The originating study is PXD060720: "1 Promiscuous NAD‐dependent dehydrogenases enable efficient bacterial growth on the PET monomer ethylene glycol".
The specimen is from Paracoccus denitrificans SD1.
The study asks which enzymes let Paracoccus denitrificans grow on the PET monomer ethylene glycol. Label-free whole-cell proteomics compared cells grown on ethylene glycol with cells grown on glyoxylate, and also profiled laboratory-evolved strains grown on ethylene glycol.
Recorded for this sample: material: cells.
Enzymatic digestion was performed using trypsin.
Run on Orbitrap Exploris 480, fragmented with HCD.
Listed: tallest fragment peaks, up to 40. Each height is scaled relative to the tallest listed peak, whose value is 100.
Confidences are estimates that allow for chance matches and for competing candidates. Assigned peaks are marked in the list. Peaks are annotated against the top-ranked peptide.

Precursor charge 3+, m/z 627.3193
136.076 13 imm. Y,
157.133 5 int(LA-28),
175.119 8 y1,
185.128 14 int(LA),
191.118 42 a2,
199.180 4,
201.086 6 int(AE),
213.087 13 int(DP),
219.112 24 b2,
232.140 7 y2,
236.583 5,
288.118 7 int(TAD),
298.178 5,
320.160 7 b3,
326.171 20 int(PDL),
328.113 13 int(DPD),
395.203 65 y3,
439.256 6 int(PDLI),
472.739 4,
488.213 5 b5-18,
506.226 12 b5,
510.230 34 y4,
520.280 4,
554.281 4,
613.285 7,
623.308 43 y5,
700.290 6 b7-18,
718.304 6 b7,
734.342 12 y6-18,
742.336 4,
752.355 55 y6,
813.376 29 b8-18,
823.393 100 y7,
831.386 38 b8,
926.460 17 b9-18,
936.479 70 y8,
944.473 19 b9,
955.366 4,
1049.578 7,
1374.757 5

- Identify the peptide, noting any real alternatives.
  1. AFTADPDLILAELDYGR (99%)

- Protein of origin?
  Transcriptional regulator, MarR family (Pden_2601, A1B594), residues 36 to 52.